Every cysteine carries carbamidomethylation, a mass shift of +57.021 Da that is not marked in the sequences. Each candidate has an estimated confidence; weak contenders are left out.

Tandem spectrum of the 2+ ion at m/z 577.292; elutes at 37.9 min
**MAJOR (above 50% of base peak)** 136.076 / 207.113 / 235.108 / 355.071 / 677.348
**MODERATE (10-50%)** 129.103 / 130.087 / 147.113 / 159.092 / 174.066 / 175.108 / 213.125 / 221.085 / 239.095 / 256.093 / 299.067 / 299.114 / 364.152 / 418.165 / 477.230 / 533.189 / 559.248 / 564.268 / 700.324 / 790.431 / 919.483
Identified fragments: 147.113 (y1 +K), 564.268 (y5), 790.431 (y7 +IL), 919.483 (y8 +E), 235.108 (b2 +AY), 364.152 (b3 +E), 477.230 (b4 +I), 677.348 (b6 +LS), 129.103 (y1-H2O), 130.087 (y1-NH3), 207.113 (a2), 136.076 (Y immonium)
Peptide matches:
  AYEILSDSQK (99%)
Modified residues: none
Elemental formula: C50H80N12O19
Calculated monoisotopic mass: 1152.5663 Da
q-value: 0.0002
Protein match: DNA, SC003 (AO090003000801, Q2UKI0)
Precursor neutral mass: 1152.569 Da
Residues whose order the peaks leave open: A1-Y2, D7-Q9

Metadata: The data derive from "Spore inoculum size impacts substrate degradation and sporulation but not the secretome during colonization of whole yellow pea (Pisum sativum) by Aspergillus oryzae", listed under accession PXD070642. The study covers Lathyrus oleraceus and Aspergillus oryzae RIB40. Experimental condition: material: aqueous extract of colonized pea; time: 7 days; medium: whole yellow pea (solid-state fermentation). Proteins were subjected to digestion with trypsin. Acquisition instrument: Orbitrap Exploris 480.